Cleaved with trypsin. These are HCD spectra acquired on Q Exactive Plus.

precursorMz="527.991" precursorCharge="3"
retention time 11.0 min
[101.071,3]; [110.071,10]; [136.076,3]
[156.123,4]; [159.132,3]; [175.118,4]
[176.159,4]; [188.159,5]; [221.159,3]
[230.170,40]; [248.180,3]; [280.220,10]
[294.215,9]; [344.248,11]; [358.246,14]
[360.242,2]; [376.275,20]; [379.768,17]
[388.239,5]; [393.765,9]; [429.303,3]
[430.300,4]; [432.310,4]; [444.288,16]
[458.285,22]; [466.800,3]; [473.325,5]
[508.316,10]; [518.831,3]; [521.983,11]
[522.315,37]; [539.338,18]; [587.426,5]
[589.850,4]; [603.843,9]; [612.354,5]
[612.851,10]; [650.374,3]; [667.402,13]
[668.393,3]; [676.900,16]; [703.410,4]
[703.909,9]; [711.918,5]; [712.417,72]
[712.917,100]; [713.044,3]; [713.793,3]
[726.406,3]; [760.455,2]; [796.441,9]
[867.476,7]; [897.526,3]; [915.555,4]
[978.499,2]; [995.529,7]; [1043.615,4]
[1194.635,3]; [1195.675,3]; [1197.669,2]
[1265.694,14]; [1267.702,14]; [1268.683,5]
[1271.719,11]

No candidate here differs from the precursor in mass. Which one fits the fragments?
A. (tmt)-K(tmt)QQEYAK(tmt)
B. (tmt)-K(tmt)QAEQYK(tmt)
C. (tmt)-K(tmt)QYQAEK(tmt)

(B)

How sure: 99%
Peak identities: imm Q 101.071, imm Y 136.076, tag ion 230.170, b1^2+ 294.215, b2^2+ 358.246, y1 376.275, b3^2+ 393.765, b4^2+ 458.285, parent-H2O^3+ 521.983, b5^2+ 522.315, y2 539.338, b1 587.426, b6^2+ 603.843, y3-NH3 650.374, y3 667.402, y4 796.441, y5 867.476, b4 915.555, y6-NH3 978.499, y6 995.529, b5 1043.615